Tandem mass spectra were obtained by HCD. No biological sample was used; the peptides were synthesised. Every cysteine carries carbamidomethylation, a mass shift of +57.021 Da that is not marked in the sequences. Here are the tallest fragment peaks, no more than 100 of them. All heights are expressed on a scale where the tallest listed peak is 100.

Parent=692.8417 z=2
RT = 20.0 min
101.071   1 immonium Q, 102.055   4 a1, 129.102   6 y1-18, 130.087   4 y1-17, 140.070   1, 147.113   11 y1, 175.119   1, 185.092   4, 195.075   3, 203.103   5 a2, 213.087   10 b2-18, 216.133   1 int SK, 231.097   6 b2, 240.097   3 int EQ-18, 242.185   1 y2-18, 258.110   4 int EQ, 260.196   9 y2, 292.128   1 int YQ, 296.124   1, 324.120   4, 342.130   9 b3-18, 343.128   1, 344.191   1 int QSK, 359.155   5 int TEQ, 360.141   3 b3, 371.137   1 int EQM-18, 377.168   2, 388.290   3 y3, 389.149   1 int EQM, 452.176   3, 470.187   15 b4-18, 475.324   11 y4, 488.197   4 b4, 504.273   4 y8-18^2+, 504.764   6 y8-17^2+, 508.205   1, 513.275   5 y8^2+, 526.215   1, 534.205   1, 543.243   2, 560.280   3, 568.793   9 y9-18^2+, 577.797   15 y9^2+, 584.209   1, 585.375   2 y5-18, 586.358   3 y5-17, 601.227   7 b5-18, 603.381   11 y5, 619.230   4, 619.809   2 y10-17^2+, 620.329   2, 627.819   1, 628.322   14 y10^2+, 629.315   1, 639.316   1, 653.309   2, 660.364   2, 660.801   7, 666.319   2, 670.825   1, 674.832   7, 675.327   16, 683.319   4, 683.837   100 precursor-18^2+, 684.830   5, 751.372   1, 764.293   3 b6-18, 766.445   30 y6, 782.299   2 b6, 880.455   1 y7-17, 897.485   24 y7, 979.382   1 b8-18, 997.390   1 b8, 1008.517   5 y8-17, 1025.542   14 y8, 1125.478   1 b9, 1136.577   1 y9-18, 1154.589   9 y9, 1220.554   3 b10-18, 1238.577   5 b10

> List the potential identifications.
  ETEQMYQSKLK - 99%

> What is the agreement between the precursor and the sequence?
Against the calculated m/z of 692.8425, the error is -1.1 ppm.

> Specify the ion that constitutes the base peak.
The ion precursor-18^2+ accounts for m/z 683.837: the whole peptide after loss of water.

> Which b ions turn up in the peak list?
b2, b3, b4, b6, b8, b9 and b10.

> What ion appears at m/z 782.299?
That's b6 at m/z 782.299, in other words the first 6 residues (ETEQMY), charge 1+.